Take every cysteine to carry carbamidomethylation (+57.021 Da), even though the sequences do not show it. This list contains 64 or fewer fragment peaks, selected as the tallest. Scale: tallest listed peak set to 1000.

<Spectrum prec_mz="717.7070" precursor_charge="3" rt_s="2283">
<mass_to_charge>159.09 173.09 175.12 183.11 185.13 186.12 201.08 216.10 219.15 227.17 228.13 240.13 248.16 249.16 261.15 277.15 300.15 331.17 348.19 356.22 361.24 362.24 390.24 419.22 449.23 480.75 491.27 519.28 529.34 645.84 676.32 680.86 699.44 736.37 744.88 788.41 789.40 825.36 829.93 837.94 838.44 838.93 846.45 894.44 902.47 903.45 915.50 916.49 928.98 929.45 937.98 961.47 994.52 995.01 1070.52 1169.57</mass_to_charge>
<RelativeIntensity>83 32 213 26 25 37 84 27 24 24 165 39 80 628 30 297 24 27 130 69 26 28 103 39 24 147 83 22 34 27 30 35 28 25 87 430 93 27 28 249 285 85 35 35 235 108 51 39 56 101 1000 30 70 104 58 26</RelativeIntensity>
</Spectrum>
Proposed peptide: YLAEVSQATARDEVVEKSR (99%)
Modified residues: none
Molecular formula: C91H151N27O33
Calculated mass: 2150.0968 Da
Precursor mass error: +1.1 ppm
Explained intensity: 70%
Bonds covered: 11 of 18
Protein: 14-3-3 domain-containing protein (DPMN_187485, A0A9D4I938)
Location: 138-156
Protein's organism: Dreissena polymorpha
Observed mass: 2150.099 Da
Stretches of unproven order: A8-D12, E13-V15, K17-S18
Ion assignments:
937.98,y17++
249.16,a2
788.41,y14++
277.15,b2
838.44,y15++ isotope
837.94,y15++
902.47,y16++
175.12,y1
348.19,b3
390.24,y3
929.45,y17-NH3++
744.88,y13++
201.08,int(AE)
994.52,y18++
928.98,y17-H2O++
846.45,y7
680.86,y12++
216.10,int(SQ)
736.37,y13-NH3++
185.13,int(LA)
300.15,int(AEV)
519.28,y4

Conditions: The sample material stems from Dreissena polymorpha. Enzymatic digestion was performed using trypsin. Spectra were acquired on Q Exactive HF.